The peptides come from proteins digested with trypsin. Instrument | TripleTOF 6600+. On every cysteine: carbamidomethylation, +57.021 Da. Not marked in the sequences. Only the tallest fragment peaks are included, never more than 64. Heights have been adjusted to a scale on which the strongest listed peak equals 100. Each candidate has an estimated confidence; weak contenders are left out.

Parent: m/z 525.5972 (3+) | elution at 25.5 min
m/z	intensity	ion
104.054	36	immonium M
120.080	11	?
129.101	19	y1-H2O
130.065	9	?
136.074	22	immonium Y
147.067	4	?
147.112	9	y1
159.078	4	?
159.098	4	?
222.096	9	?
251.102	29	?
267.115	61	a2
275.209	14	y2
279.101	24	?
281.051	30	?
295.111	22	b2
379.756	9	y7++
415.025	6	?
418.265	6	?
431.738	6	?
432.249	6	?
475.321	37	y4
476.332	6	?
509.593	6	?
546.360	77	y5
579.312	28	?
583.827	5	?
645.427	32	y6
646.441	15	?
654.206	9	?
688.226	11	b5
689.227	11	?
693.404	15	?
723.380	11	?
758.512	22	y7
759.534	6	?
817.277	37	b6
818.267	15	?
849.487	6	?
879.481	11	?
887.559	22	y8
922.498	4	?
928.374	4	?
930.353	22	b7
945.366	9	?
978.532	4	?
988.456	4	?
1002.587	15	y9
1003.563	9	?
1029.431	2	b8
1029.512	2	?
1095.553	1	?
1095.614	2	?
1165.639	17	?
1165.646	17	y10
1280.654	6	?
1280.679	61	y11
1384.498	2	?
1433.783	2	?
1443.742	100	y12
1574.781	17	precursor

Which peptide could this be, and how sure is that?
MYDYDELVASIKK [firm]

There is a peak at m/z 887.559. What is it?
m/z 887.559 is y8: the last 8 residues (ELVASIKK), charge 1+.

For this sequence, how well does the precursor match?
theoretical_mz=525.5972; error=0.0 ppm.

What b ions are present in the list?
b2, b5, b6, b7 and b8.